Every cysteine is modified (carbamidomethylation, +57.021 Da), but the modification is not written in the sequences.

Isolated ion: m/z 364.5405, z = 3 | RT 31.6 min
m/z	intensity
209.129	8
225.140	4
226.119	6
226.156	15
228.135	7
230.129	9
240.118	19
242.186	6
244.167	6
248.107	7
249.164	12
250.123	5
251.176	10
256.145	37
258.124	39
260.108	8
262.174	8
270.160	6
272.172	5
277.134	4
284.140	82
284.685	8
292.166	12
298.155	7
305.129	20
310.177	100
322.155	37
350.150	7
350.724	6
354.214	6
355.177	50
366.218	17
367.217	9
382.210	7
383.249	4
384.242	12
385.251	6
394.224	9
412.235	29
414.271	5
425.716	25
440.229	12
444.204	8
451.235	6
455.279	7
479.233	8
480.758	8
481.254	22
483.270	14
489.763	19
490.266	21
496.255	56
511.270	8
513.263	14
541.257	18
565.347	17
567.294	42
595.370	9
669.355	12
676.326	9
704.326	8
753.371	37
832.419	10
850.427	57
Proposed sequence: IKPWAWYK (confidence 99%)
Error: +3.0 ppm; Protein: Alpha-N-acetylglucosaminidase (LOC113522226, A0A6J1X2U4); Organism: Galleria mellonella; Measured neutral mass: 1090.600 Da; Stretches of unproven order: Y7-K8
Peak assignments:
  310.177 y2
  496.255 y3
  567.294 y4
  753.371 y5
  850.427 y6
  425.716 y6 2+
  489.763 y7 2+
  242.186 b2
  292.166 y2-H2O
  479.233 y3-NH3
  240.118 y3-NH3 2+
  481.254 y7-NH3 2+
  355.177 int. PWA
  412.235 int. KPW
  444.204 int. WAW
  483.270 int. KPWA
  541.257 int. PWAW
  490.266 y7 2+ 13C

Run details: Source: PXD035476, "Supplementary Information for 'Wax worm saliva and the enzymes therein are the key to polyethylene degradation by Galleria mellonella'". Source organism: Galleria mellonella. The study asks whether wax worm (Galleria mellonella larva) saliva and its enzymes oxidize and depolymerize polyethylene. Saliva proteins were profiled by shotgun proteomics, and fractions from size exclusion and ion exchange chromatography were analysed to narrow down candidate oxidases. Sample conditions: material: saliva; time: larva; medium: beeswax. Digested with trypsin. The experiment used Q Exactive HF as its mass spectrometer.